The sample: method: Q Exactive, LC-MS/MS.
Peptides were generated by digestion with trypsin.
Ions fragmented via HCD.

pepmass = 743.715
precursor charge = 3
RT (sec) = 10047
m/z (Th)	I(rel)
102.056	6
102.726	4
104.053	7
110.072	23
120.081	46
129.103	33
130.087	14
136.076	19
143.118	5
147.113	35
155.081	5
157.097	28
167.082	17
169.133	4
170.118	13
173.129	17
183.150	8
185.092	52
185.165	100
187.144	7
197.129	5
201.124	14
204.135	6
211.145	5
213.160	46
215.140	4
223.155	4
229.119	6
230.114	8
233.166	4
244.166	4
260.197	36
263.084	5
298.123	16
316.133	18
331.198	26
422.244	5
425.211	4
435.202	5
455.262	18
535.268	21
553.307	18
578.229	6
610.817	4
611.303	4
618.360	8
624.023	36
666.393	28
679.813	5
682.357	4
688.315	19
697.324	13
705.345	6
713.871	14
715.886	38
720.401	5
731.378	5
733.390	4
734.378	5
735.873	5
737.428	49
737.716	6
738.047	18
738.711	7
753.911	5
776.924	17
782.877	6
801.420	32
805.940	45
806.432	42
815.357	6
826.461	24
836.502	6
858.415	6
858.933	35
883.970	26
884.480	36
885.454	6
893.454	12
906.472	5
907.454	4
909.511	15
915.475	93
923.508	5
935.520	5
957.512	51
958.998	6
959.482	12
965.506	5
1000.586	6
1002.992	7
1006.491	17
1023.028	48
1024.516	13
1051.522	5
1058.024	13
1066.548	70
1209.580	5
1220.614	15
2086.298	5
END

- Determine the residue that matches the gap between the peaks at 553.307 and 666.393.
  That is a gap of 113.086, so it matches leucine or isoleucine (L/I) (residue mass 113.084).

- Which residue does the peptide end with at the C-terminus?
  Lysine (K)

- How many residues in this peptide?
  Residue count: 20.

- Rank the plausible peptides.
  PSMFDVSRELGSSVALYSRK [almost certain, 99%]

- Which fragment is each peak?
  {"102.056": "imm E", "104.053": "imm M", "120.081": "imm F", "129.103": "y1-H2O", "130.087": "y1-NH3", "136.076": "imm Y", "147.113": "y1", "157.097": "a2", "167.082": "b2-H2O", "185.092": "b2", "298.123": "b3-H2O", "316.133": "b3", "553.307": "y4", "578.229": "b5", "666.393": "y5", "682.357": "y18+++", "688.315": "b13-H2O++", "697.324": "b13++", "720.401": "y6-NH3", "737.428": "y6", "737.716": "precursor-H2O+++", "738.047": "precursor-NH3+++", "776.924": "y14++", "826.461": "y15++", "836.502": "y7", "883.970": "y16++", "957.512": "y17++", "1023.028": "y18++", "1058.024": "y19-NH3++", "1066.548": "y19++"}